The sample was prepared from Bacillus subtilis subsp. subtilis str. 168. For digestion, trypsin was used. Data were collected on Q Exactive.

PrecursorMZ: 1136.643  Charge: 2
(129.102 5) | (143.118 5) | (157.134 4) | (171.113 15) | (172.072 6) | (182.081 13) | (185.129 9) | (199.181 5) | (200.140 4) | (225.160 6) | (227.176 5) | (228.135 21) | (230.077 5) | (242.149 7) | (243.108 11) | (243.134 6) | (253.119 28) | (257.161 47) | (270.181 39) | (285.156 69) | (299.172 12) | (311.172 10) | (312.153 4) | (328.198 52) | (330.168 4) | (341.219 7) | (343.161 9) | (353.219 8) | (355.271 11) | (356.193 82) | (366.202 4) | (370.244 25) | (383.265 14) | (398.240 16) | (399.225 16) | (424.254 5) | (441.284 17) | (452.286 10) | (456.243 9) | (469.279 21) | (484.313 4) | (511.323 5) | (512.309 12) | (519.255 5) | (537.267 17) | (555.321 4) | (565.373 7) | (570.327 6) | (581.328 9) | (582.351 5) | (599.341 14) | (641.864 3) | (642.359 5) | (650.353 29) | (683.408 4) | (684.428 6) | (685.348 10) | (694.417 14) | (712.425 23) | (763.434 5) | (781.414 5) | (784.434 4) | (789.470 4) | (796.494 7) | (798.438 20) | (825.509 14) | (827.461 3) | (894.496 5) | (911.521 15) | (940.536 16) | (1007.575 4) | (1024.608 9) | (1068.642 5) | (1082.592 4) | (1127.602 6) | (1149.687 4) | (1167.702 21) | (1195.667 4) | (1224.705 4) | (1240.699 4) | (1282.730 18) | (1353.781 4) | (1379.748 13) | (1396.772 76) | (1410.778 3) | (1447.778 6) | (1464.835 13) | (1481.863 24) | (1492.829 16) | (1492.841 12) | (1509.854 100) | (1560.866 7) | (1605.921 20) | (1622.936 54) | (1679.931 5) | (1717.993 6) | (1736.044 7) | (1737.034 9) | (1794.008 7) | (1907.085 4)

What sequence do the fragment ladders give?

Neutral mass 2271.271 Da (precursor m/z 1136.643, 2+).

y series (read from the C-terminus; start 19.018, water plus a proton):
y1 182.081: +163.063 = Y
y2 253.119: +71.038 = A
y3 366.202: +113.083 = L/I
y ion 537.267: +171.065 = tentatively G + N, order unknown
y ion 650.353: +113.086 = L/I
y ion 763.434: +113.081 = L/I
y ion 1447.778: +684.344 = a gap, left open
y ion 1560.866: +113.088 = L/I
From the last y ion to the intact peptide (MH+): 711.41 = a gap, left open

The b ions, taken from the N-terminus, build up from a proton (1.007):
b2 171.113: +170.106 = tentatively A + V, or G + L/I, order unknown
b3 270.181: +99.068 = V
b4 383.265: +113.084 = L/I
b5 512.309: +129.044 = E
b6 599.341: +87.032 = S
b7 712.425: +113.084 = L/I
b8 825.509: +113.084 = L/I
b9 940.536: +115.027 = D
b11 1167.702: +227.166 = tentatively K + V, order unknown
b12 1282.730: +115.028 = D
b13 1396.772: +114.042 = N
b14 1509.854: +113.082 = L/I
b15 1622.936: +113.082 = L/I
b ion 1907.085: +284.149 = tentatively Q + R, order unknown
Remainder from the last b ion to MH+ minus water: 347.18 = a gap, left open

Result: [170.106]VLESLLD[227.166]DNLLL[171.065]LAY, incomplete where a mass is shown. I and L are not distinguished.

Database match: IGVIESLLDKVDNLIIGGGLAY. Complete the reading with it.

170.106 = IG (calculated 170.106)
227.166 = KV (calculated 227.163)
171.065 = GGG (calculated 171.064)
Calculated mass 2271.273 Da; observed 2271.271 Da.

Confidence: 0.99
Marked peaks:
mz,ion
143.118,a2+
157.134,int(LA-CO)
171.113,b2+
172.072,int(GGG)
182.081,y1+
185.129,int(LA)
199.181,int(LL-CO)
200.140,int(NL-CO)
227.176,int(LL)
228.135,int(NL)
230.077,int(DN)
242.149,int(GLA)
243.134,int(IE)
253.119,y2+
270.181,b3+
285.156,int(IGGG)
299.172,int(GGLA)
312.153,int(IES-H2O)
330.168,int(IES)
341.219,int(NLI)
343.161,int(DNL)
355.271,a4+
366.202,y3+
383.265,b4+
399.225,int(GVIE)
456.243,int(DNLI)
484.313,a5+
512.309,b5+
537.267,y6+
581.328,b6-H2O+
599.341,b6+
641.864,b12++
642.359,b12++ isotope
650.353,y7+
684.428,a7+
694.417,b7-H2O+
712.425,b7+
763.434,y8+
825.509,b8+
940.536,b9+
1149.687,b11-H2O+
1167.702,b11+
1282.730,b12+
1379.748,b13-NH3+
1396.772,b13+
1447.778,y14+
1481.863,a14+
1492.829,b14-NH3+
1509.854,b14+
1560.866,y15+
1605.921,b15-NH3+
1622.936,b15+
1907.085,b19+